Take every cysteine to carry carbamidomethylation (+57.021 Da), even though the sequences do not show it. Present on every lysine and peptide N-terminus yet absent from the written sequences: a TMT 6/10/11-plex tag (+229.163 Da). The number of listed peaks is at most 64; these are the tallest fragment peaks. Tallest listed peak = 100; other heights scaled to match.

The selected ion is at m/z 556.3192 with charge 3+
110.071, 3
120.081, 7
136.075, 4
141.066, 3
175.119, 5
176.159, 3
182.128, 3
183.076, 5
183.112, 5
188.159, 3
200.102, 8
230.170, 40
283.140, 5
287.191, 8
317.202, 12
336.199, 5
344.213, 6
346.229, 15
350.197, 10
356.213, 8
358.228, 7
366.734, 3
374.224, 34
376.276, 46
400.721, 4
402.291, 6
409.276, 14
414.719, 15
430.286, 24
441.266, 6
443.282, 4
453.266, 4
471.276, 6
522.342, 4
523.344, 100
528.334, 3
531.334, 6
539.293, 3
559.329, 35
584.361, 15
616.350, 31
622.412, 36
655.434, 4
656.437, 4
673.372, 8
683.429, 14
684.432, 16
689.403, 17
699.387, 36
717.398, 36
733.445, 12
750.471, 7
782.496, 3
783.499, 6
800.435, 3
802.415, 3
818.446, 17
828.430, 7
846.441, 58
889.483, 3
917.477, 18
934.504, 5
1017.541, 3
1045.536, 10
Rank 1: SLEGTEAQVFK - almost certain
Mods: only the fixed ones | Elemental formula: C69[13C]8H125N15[15N]2O23 | Precursor error: +0.9 ppm | Protein match: Leucine-rich repeat flightless-interacting protein 1 (FLII, A0A0B8RTP4) | Protein positions: 791-801 | Species: Sus scrofa | Measured neutral mass: 1665.936 Da
Identified fragments:
120.081 immonium F
200.102 int AQ
230.170 cleaved tag
317.202 b1
376.276 y1
402.291 a2
430.286 b2
523.344 y2
531.334 a3
559.329 b3
616.350 b4
622.412 y3
689.403 a5
699.387 b5-H2O
717.398 b5
733.445 y4-NH3
750.471 y4
818.446 a6
828.430 b6-H2O
846.441 b6
889.483 a7
917.477 b7
1017.541 a8
1045.536 b8

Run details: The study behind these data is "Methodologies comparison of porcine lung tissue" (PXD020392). Source organism: Sus scrofa domesticus. Sample conditions: material: lung tissue; tmt mix: control and hydrogen sulfide inhalation lung samples; fraction: fraction 4. The proteins were cleaved with trypsin. The measurements used Orbitrap Fusion Lumos as the mass spectrometer and HCD for fragmentation.